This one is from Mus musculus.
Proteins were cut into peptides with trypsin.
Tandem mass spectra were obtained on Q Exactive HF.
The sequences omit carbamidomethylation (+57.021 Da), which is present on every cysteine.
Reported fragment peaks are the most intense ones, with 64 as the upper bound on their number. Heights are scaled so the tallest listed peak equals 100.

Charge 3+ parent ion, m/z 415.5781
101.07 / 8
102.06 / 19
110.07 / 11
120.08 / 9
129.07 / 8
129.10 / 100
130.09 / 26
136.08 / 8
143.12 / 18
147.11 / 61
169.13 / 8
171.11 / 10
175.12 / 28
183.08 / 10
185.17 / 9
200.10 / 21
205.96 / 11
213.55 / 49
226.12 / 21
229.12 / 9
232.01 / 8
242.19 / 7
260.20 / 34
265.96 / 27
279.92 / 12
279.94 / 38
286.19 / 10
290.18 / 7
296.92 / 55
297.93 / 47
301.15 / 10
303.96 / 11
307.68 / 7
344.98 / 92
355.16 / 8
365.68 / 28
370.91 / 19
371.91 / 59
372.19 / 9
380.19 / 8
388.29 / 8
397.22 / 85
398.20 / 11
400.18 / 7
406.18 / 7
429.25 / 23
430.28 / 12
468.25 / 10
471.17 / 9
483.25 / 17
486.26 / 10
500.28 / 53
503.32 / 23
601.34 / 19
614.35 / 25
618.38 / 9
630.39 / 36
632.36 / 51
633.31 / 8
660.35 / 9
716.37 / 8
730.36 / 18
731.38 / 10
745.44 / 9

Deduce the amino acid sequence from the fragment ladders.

The precursor is at m/z 415.5781, its charge is 3+, and its neutral mass is 1243.712 Da.

y ladder as read from the C-terminus, with water plus a proton (19.018) as the base:
y1 147.11: +128.09 = K
y2 260.20: +113.09 = L/I
y3 388.29: +128.09 = K
y4 503.32: +115.03 = D
y5 632.36: +129.04 = E
y6 745.44: +113.08 = L/I
From the final y ion to the full peptide (MH+): 499.28 = a gap, not read here

In the b series, reading runs from the N-terminus and begins at a proton (1.007):
b? 429.25: +428.24 = a gap, not read here
b? 500.28: +71.03 = A

These singly charged ions give only part of the sequence: {428.24}ALEDKLK. Any L could be I.

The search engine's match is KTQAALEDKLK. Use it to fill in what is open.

428.24 = KTQA (calculated 428.238)
Calculated mass 1243.714 Da; observed 1243.712 Da.

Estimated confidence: 0.99
Interpreted peaks: {"y1": 147.11, "y2": 260.20, "y3": 388.29, "y4": 503.32, "y5": 632.36, "y6": 745.44, "b4": 429.25, "b5": 500.28, "y1-H2O": 129.10, "y1-NH3": 130.09, "y2-H2O": 242.19, "y5-H2O": 614.35, "y5-H2O 2+": 307.68, "b5-NH3": 483.25, "internal TQA": 301.15, "internal TQAA": 372.19, "internal LEDK": 486.26, "immonium Q": 101.07, "immonium E": 102.06}